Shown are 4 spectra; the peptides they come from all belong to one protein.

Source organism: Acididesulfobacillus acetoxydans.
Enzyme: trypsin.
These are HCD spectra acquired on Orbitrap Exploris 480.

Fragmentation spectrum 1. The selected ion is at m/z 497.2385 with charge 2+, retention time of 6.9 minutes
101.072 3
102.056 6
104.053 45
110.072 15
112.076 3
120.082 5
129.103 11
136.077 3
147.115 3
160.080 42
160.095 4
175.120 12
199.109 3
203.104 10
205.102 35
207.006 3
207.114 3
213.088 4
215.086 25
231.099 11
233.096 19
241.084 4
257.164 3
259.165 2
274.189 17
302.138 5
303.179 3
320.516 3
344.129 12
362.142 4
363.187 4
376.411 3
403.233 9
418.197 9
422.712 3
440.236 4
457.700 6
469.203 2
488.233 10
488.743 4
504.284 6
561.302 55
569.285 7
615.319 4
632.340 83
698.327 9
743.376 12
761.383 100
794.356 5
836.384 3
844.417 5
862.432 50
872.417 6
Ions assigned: [(175.120, "y1"), (274.189, "y2"), (403.233, "y3"), (504.284, "y4"), (561.302, "y5"), (632.340, "y6"), (761.383, "y7"), (862.432, "y8"), (233.096, "b2"), (362.142, "b3"), (257.164, "y2-NH3"), (615.319, "y6-NH3"), (743.376, "y7-H2O"), (844.417, "y8-H2O"), (422.712, "y8-H2O++"), (215.086, "b2-H2O"), (344.129, "b3-H2O"), (205.102, "a2"), (488.233, "prec-H2O++"), (203.104, "internal-TE-CO"), (213.088, "internal-TE-H2O"), (231.099, "internal-TE"), (302.138, "internal-TEA"), (102.056, "imm. E"), (104.053, "imm. M")]
Shortlist: {"MTEAGTEVR": 0.99}

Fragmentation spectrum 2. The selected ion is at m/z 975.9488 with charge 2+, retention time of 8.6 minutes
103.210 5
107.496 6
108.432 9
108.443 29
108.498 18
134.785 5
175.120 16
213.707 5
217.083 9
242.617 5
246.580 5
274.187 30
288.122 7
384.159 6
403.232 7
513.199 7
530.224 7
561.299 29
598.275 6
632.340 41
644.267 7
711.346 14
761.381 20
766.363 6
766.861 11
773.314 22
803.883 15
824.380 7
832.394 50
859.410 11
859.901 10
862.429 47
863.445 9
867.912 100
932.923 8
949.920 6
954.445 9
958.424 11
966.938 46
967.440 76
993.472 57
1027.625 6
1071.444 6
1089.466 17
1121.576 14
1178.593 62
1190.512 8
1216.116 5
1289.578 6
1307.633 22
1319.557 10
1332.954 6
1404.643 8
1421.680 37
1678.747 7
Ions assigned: [(175.120, "y1"), (274.187, "y2"), (403.232, "y3"), (561.299, "y5"), (632.340, "y6"), (761.381, "y7"), (862.429, "y8"), (993.472, "y9"), (1121.576, "y10"), (1178.593, "y11"), (1307.633, "y12"), (1421.680, "y13"), (711.346, "y13++"), (803.883, "y15++"), (832.394, "y16++"), (867.912, "y17++"), (217.083, "b2"), (288.122, "b3"), (530.224, "b6"), (644.267, "b7"), (773.314, "b8"), (958.424, "b10"), (1089.466, "b11"), (1190.512, "b12"), (1319.557, "b13"), (1404.643, "y13-NH3"), (766.363, "y14-H2O++"), (766.861, "y14-NH3++"), (859.410, "y17-NH3++"), (384.159, "b5-H2O"), (513.199, "b6-NH3"), (1071.444, "b11-H2O"), (966.938, "prec-H2O++"), (967.440, "prec-NH3++")]
Shortlist: {"SEAGGQNEGKMTEAGTEVR": 0.99}

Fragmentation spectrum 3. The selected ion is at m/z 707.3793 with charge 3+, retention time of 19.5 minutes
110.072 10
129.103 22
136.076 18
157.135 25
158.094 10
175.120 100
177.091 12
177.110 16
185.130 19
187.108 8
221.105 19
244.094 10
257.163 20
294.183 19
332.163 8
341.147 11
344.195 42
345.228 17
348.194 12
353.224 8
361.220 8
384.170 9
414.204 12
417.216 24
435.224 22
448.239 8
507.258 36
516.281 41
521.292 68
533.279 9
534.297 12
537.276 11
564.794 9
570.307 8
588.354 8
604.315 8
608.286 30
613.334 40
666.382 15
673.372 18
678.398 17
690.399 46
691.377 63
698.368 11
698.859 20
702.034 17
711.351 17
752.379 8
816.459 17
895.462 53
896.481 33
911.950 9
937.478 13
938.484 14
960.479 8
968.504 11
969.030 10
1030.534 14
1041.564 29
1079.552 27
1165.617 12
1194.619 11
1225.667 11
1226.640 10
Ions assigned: [(175.120, "y1"), (345.228, "y3"), (588.354, "y5"), (816.459, "y7"), (1041.564, "y9"), (521.292, "y9++"), (1225.667, "y11"), (613.334, "y11++"), (911.950, "y16++"), (968.504, "y17++"), (185.130, "b2"), (895.462, "b8"), (448.239, "b8++"), (1079.552, "b10"), (158.094, "y1-NH3"), (157.135, "a2"), (341.147, "internal-PQD")]
Shortlist: {"ALLDRNPDPSPQDIKDGIR": 0.99}

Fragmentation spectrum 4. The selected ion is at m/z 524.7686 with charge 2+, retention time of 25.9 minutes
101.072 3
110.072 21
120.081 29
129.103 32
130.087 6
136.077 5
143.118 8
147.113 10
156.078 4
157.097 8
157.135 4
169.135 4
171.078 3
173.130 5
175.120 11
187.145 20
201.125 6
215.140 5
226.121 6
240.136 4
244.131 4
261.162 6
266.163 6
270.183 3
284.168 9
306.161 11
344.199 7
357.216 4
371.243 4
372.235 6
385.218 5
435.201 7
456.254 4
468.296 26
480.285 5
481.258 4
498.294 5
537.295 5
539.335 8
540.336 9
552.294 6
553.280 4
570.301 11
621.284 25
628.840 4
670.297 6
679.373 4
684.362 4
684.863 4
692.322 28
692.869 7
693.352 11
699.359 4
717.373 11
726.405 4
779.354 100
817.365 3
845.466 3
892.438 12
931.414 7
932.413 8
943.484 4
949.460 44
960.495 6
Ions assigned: [(175.120, "y1"), (306.161, "y2"), (435.201, "y3"), (621.284, "y4"), (692.322, "y5"), (779.354, "y6"), (892.438, "y7"), (949.460, "y8"), (157.097, "b2"), (270.183, "b3"), (357.216, "b4"), (129.103, "a2"), (173.130, "internal-IS-CO"), (201.125, "internal-IS")]
Shortlist: {"VGISAWEMR": 0.99}

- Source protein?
  Aldehyde oxidase and xanthine dehydrogenase, a/b hammerhead domain protein (DEACI_0286, A0A8S0WR06).

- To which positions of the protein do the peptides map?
  ALLDRNPDPSPQDIKDGIR (106-124), VGISAWEMR (529-537), SEAGGQNEGKMTEAGTEVR (853-871), MTEAGTEVR (863-871).

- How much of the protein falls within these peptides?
  5% of the protein: 47 of 882 residues.